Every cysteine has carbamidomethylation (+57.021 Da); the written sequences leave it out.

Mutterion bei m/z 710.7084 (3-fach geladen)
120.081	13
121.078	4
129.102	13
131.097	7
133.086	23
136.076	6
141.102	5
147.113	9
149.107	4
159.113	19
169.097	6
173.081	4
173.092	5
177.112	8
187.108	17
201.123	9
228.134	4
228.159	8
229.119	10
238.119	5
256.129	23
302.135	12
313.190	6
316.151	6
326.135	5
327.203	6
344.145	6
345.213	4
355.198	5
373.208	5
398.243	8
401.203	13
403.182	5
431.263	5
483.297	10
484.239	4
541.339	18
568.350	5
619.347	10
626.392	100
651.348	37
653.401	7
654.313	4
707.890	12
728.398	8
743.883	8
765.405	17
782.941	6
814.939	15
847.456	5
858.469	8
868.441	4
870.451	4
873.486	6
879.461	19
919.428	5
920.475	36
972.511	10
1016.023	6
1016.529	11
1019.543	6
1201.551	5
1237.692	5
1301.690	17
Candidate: VSSVEVDLPAM(ox)LAQKDNAVK, secure, 99%
Mods: oxidation on M11
Theoretical neutral mass: 2129.1038 Da
Precursor mass error: -0.2 ppm
From protein: Dihydrolipoyl dehydrogenase 1, mitochondrial (LPD1, Q9M5K3)
Protein positions: 114-133
Ions assigned: 147.113 y1, 159.113 y3++, 431.263 y4, 873.486 y8, 1301.690 y12, 651.348 y12++, 707.890 y13++, 765.405 y14++, 814.939 y15++, 879.461 y16++, 972.511 y18++, 1016.023 y19++, 187.108 b2, 373.208 b4, 129.102 y1-H2O, 1237.692 y12-CH4SO, 619.347 y12-CH4SO++, 782.941 y15-CH4SO++, 847.456 y16-CH4SO++, 870.451 y16-H2O++, 920.475 y17-NH3++, 169.097 b2-H2O, 256.129 b3-H2O, 355.198 b4-H2O, 484.239 b5-H2O, 345.213 a4, 313.190 internal LAQ, 316.151 internal SVE, 326.135 internal EVD-H2O, 344.145 internal EVD, 403.182 internal SSVE, 1016.529 y19++ iso1

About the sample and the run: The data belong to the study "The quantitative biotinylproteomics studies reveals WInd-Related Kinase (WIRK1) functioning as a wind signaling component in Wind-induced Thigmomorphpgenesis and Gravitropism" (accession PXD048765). Species of origin: Arabidopsis thaliana. Aerial tissue urea extraction, streptavidin enrichment of biotinylproteins, SDS-PAGE in-gel trypsin digestion, streptavidin enrichment of biotinylpeptides, C18 nanoLC, Orbitrap Fusion Lumos, HCD, data-dependent acquisition. Sample conditions: material: aerial parts; treatment: wind 4 m/s for 5 min; genotype: MKK1-TurboID transgenic. The experiment used Orbitrap Fusion Lumos as its mass spectrometer.